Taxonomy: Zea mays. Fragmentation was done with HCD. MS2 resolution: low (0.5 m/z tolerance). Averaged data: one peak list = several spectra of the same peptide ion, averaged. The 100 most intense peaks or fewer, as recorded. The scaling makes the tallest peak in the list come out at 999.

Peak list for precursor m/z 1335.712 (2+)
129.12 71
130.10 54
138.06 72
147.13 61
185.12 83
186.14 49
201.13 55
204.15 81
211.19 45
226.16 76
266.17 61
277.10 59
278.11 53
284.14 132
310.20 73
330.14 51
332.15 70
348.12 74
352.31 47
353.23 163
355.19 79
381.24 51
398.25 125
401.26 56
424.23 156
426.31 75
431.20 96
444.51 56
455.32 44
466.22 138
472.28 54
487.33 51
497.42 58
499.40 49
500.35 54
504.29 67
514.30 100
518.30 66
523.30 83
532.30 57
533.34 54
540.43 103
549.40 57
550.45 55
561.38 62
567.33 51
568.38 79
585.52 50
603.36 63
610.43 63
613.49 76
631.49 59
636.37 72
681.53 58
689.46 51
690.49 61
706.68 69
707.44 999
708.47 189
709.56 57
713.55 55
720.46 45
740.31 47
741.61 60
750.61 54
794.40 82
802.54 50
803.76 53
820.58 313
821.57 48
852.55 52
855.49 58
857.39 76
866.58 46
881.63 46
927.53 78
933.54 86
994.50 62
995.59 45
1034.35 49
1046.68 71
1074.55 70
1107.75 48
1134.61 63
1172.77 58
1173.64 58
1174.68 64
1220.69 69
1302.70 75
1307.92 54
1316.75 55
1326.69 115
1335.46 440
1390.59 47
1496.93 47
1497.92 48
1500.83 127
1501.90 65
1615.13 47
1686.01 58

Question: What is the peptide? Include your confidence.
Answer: VALM[Oxidation]SLPQEANPTQQLLLPSVNYK
Estimated probability: 99%

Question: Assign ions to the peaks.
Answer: 129.12 (y1-H2O); 147.13 (y1); 266.17 (b3-H2O); 284.14 (b3); 310.20 (y2); 424.23 (y3); 431.20 (b4); 500.35 (b5-H2O); 518.30 (b5); 523.30 (y4); 603.36 (a6); 610.43 (y5); 631.49 (b6); 689.46 (y6-H2O); 707.44 (y6); 708.47 (y6 13C); 802.54 (y7-H2O); 820.58 (y7); 821.57 (y7 13C); 933.54 (y8); 1046.68 (y9); 1174.68 (y10); 1302.70 (y11); 1326.69 (precursor-H2O++); 1500.83 (y13); 1501.90 (y13 13C); 1686.01 (y15)

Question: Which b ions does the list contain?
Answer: b3, b4, b5 and b6.

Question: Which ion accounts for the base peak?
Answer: The signal at m/z 707.44 is annotated y6: the last 6 residues (PSVNYK), charge 1+.

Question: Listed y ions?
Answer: y1, y2, y3, y4, y5, y6, y7, y8, y9, y10, y11, y13 and y15.